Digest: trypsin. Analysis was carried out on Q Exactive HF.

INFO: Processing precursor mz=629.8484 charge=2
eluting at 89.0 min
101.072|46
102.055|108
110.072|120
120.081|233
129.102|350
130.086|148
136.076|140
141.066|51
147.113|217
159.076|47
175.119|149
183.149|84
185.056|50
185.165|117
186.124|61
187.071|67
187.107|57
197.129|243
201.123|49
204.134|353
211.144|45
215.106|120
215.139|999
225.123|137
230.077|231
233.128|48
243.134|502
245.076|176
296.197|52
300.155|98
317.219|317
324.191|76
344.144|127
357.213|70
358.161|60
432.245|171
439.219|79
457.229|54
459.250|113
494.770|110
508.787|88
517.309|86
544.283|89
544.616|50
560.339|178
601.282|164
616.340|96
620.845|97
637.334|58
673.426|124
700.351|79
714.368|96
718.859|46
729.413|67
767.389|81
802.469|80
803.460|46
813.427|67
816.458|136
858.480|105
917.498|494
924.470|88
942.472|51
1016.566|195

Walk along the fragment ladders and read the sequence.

Precursor record: m/z 629.8484 | charge 2+ | neutral mass 1257.682 Da.

Reading the y ions from the C-terminus, with water plus a proton (19.018) as the start:
y1 147.113: +128.095 = K
y2 204.134: +57.021 = G
y3 317.219: +113.085 = L/I
y4 432.245: +115.026 = D
y5 560.339: +128.094 = K
y6 673.426: +113.087 = L/I
y7 802.469: +129.043 = E
y8 917.498: +115.029 = D
y9 1016.566: +99.068 = V
Subtract the last y ion from the whole peptide (MH+): 242.12 = maybe E + L/I, or K + N; order not shown

b series from the N-terminal end, starting value H+ (1.007):
b2 243.134: +242.127 = maybe E + L/I, or K + N; order not shown
b4 457.229: +214.095 = maybe D + V; order not shown
b? 942.472: +485.243 = a gap that this step does not resolve
Last b ion to whole peptide (MH+, less water): 298.21 = a gap that this step does not resolve

These steps get as far as (242.127 Da)VDELKDLGK, leaving the gaps open. L = Leu or Ile.

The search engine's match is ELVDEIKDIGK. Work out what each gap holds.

Gap 242.127 -> EL (242.127)
Its calculated mass is 1257.682 Da, and the precursor gives 1257.682.

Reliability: very strong
Peaks accounted for:
  102.055 a1
  129.102 y1-H2O
  130.086 y1-NH3
  147.113 y1
  186.124 y2-H2O
  187.107 y2-NH3
  204.134 y2
  215.139 a2
  225.123 b2-H2O
  243.134 b2
  245.076 int. DE
  317.219 y3
  324.191 b3-H2O
  344.144 int. VDE
  357.213 int. IKD
  358.161 int. DEI
  432.245 y4
  439.219 b4-H2O
  457.229 b4
  459.250 y8²⁺
  508.787 y9²⁺
  560.339 y5
  620.845 precursor-H2O²⁺
  673.426 y6
  802.469 y7
  917.498 y8
  924.470 b8-H2O
  942.472 b8
  1016.566 y9